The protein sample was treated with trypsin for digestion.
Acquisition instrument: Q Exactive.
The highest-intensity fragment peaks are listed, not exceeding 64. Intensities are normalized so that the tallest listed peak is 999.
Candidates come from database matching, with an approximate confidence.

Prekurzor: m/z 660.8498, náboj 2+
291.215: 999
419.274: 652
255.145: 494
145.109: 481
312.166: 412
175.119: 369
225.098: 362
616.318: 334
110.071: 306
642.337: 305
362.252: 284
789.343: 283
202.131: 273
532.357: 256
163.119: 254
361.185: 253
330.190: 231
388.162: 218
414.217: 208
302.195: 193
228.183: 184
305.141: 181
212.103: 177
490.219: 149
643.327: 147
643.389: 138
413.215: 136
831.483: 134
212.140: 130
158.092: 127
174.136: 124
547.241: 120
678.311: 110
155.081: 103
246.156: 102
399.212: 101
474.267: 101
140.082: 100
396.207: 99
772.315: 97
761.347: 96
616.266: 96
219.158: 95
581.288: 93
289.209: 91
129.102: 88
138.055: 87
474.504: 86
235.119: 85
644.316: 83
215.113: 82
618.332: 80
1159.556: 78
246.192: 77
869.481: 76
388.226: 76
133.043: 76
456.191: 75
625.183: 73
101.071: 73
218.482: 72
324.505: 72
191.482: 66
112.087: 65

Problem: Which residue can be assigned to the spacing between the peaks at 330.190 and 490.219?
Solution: The observed gap, 160.029, agrees with the residue mass of cysteine (C) with carbamidomethylation, 160.031.

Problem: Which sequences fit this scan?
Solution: [iTRAQ4plex]-GQC[Carbamidomethyl]GNQIGAK[iTRAQ4plex] - 99%

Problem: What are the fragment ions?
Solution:
| m/z | ion |
|---|---|
| 291.215 | y_1 |
| 362.252 | y_2 |
| 419.274 | y_3 |
| 532.357 | y_4 |
| 831.483 | y_7 |
| 202.131 | b_1 |
| 330.190 | b_2 |
| 490.219 | b_3 |
| 547.241 | b_4 |
| 789.343 | b_6 |
| 643.389 | y_5-NH3 |
| 772.315 | b_6-NH3 |
| 174.136 | a_1 |
| 302.195 | a_2 |
| 761.347 | a_6 |
| 413.215 | internal-GNQI |
| 101.071 | imm. Q |
| 133.043 | imm. C(cam) |
| 145.109 | intact tag |

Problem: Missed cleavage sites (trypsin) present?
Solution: No, none.

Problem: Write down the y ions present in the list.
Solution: y1, y2, y3, y4 and y7.

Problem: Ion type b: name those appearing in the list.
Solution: b1, b2, b3, b4 and b6.

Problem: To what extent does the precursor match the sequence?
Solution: That is an error of -0.7 ppm, since the calculated m/z is 660.8503.